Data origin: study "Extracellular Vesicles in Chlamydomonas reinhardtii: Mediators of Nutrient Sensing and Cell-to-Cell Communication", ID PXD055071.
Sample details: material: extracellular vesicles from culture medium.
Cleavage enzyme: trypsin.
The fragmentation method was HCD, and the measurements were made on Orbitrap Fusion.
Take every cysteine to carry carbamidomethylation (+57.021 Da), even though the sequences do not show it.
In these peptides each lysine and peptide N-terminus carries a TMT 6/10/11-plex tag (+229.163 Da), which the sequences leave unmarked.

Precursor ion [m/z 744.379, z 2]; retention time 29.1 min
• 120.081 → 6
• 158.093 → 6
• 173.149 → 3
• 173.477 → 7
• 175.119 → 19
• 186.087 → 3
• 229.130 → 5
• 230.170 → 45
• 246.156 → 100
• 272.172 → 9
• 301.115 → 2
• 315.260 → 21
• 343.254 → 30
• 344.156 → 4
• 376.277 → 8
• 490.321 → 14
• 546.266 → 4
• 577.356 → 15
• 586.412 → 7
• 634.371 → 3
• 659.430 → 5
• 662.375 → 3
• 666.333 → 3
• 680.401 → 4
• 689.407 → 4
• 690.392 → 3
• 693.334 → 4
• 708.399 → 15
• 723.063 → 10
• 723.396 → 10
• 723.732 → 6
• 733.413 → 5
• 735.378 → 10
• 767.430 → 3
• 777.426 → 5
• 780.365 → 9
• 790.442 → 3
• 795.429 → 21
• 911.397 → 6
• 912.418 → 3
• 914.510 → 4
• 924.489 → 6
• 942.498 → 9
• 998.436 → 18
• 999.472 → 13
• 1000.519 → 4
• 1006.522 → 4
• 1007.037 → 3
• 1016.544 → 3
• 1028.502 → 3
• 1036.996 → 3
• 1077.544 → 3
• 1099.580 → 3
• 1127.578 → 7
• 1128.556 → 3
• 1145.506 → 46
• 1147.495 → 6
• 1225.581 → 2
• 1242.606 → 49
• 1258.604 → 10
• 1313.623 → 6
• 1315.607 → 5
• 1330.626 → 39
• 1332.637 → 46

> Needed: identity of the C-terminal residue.
R, that is, arginine.

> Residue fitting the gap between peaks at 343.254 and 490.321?
Taking the difference yields 147.067, in agreement with phenylalanine (F), residue mass 147.068.

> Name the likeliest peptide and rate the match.
IFSMSFGQDAR, probability 0.99

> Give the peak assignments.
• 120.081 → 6 immonium F
• 158.093 → 6 y1-NH3
• 173.149 → 3 ?
• 173.477 → 7 ?
• 175.119 → 19 y1
• 186.087 → 3 internal-GQ
• 229.130 → 5 y2-NH3
• 230.170 → 45 whole tag
• 246.156 → 100 y2
• 272.172 → 9 ?
• 301.115 → 2 internal-GQD
• 315.260 → 21 a1
• 343.254 → 30 b1
• 344.156 → 4 y3-NH3
• 376.277 → 8 ?
• 490.321 → 14 b2
• 546.266 → 4 y5
• 577.356 → 15 b3
• 586.412 → 7 ?
• 634.371 → 3 ?
• 659.430 → 5 ?
• 662.375 → 3 ?
• 666.333 → 3 ?
• 680.401 → 4 a4
• 689.407 → 4 ?
• 690.392 → 3 b4-H2O
• 693.334 → 4 y6
• 708.399 → 15 b4
• 723.063 → 10 ?
• 723.396 → 10 ?
• 723.732 → 6 ?
• 733.413 → 5 ?
• 735.378 → 10 precursor-H2O^2+
• 767.430 → 3 a5
• 777.426 → 5 ?
• 780.365 → 9 y7
• 790.442 → 3 ?
• 795.429 → 21 b5
• 911.397 → 6 y8
• 912.418 → 3 ?
• 914.510 → 4 ?
• 924.489 → 6 b6-H2O
• 942.498 → 9 b6
• 998.436 → 18 y9
• 999.472 → 13 ?
• 1000.519 → 4 ?
• 1006.522 → 4 ?
• 1007.037 → 3 ?
• 1016.544 → 3 ?
• 1028.502 → 3 ?
• 1036.996 → 3 ?
• 1077.544 → 3 ?
• 1099.580 → 3 a8
• 1127.578 → 7 b8
• 1128.556 → 3 ?
• 1145.506 → 46 y10
• 1147.495 → 6 ?
• 1225.581 → 2 b9-NH3
• 1242.606 → 49 b9
• 1258.604 → 10 ?
• 1313.623 → 6 ?
• 1315.607 → 5 ?
• 1330.626 → 39 ?
• 1332.637 → 46 ?